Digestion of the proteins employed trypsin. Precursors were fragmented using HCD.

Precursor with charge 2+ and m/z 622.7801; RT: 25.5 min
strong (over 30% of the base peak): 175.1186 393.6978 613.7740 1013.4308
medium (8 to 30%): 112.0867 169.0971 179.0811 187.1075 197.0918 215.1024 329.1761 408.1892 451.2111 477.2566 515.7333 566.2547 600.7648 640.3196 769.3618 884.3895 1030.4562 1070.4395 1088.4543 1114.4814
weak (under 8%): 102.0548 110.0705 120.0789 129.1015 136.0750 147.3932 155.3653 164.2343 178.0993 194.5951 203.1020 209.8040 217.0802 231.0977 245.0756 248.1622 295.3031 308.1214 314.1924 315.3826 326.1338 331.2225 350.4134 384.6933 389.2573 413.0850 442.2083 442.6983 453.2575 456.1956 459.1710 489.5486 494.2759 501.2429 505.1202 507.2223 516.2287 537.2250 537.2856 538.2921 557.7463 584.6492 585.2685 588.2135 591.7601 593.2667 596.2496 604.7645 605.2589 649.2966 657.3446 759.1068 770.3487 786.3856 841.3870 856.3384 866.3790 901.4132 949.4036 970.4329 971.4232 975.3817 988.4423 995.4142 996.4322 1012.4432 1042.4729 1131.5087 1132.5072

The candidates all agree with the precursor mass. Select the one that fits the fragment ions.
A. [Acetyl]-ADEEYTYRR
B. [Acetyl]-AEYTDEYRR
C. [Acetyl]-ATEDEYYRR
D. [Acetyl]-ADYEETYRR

[Acetyl]-ATEDEYYRR, candidate C.

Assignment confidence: firm
Peaks accounted for: parent-H2O++ at 613.77, y5++ at 393.70, y1 at 175.12, y7-NH3 at 1013.43, b2-H2O at 197.09, a2 at 187.11, y6++ at 451.21, y6-NH3 at 884.39, y8++ at 566.25, b2 at 215.10, y8-NH3 at 1114.48, y4-NH3 at 640.32, y4++ at 329.18, b8 at 1070.44, y3-NH3 at 477.26, y5-NH3 at 769.36, y7++ at 515.73, immonium R-NH3 at 112.09, y7 at 1030.46, y6 at 901.41, b5 at 588.21, b4 at 459.17, immonium Y at 136.08, y4 at 657.34, y5-H2O++ at 384.69, b3-H2O at 326.13, immonium E at 102.05, internal TE-CO at 203.10, y5 at 786.39, y2-NH3 at 314.19, y8-NH3++ at 557.75, internal TE at 231.10, internal ED at 245.08, y6-NH3++ at 442.70, y2 at 331.22, y8 13C at 1132.51, y8 at 1131.51, y7-NH3++ at 507.22, y7-H2O at 1012.44, internal ED-CO at 217.08, y6-H2O++ at 442.21